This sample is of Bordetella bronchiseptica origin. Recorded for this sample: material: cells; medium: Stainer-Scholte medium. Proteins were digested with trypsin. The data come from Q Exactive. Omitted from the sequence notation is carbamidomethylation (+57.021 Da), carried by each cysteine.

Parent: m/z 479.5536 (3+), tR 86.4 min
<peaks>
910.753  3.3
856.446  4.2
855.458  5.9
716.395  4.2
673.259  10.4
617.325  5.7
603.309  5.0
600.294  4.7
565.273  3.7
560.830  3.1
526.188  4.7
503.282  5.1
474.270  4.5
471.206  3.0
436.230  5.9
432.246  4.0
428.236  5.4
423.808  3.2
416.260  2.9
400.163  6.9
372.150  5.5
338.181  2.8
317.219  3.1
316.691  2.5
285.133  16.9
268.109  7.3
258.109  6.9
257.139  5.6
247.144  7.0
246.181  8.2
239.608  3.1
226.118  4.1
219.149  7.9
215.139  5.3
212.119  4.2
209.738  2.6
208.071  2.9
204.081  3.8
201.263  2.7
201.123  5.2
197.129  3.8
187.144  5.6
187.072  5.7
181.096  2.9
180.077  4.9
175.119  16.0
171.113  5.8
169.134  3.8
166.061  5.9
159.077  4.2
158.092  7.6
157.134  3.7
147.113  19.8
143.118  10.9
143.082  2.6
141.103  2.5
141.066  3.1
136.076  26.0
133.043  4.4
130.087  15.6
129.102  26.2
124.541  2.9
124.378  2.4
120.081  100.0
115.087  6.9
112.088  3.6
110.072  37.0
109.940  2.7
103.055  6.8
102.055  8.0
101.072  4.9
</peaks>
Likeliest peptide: FHDGTDFNADAVK 0.99
Modifications: none
Formula: C63H89N17O22
Share of listed intensity explained: 56%
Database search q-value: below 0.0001
Protein's organism: Bordetella bronchiseptica
Observed mass: 1435.639 Da
Interpreted peaks:
immonium H 110.072
immonium F 120.081
y1-18 129.102
y1-17 130.087
GT-18 internal 141.066
AV-28 internal 143.118
y1 147.113
GT internal 159.077
AV internal 171.113
AD internal 187.072
y2 246.181
a2 257.139
ADA internal 258.109
b2 285.133
y3 317.219
NADA internal 372.150
b3 400.163
y4 432.246
y5 503.282
y6-17 600.294
y6 617.325
b6 673.259